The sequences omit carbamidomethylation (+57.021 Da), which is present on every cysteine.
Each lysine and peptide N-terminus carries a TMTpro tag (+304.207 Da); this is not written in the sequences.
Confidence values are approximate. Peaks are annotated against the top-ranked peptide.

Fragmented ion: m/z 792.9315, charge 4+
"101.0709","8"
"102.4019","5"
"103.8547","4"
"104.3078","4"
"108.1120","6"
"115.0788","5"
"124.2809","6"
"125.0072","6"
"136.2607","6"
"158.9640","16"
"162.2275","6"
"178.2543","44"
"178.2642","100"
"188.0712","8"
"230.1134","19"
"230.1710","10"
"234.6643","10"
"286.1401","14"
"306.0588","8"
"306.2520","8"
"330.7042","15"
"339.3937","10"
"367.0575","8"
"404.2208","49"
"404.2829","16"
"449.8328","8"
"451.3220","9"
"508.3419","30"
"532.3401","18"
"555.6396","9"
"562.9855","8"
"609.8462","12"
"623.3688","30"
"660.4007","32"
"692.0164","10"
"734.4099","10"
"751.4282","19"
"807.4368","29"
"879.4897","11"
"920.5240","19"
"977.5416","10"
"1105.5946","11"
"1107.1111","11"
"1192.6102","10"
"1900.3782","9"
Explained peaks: Imm-Q = 101.0709, int IDG = 286.1401, b1 = 404.2829, y1 = 451.3220, y2 = 508.3419, b2 = 532.3401, y3 = 623.3688, b3 = 660.4007, y4 = 751.4282, b4 = 807.4368, y5 = 879.4897, b5 = 920.5240, b6 = 977.5416, b7 = 1105.5946, y8-H2O = 1192.6102
Peptide call: VQQM(ox)IGQIDGLITQLETTQQDGK
Chance of being right: 99%
Chemical formula: C123[13C]14H232N32[15N]4O46S
Calculated monoisotopic mass: 3167.6993 Da
Protein's organism: Mus musculus
Measured neutral mass: 3167.697 Da

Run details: The biological source of the sample is Mus musculus. Recorded for this sample: material: heart. The proteins underwent trypsin digestion. The measurements used Orbitrap Fusion Lumos as the mass spectrometer and HCD for fragmentation.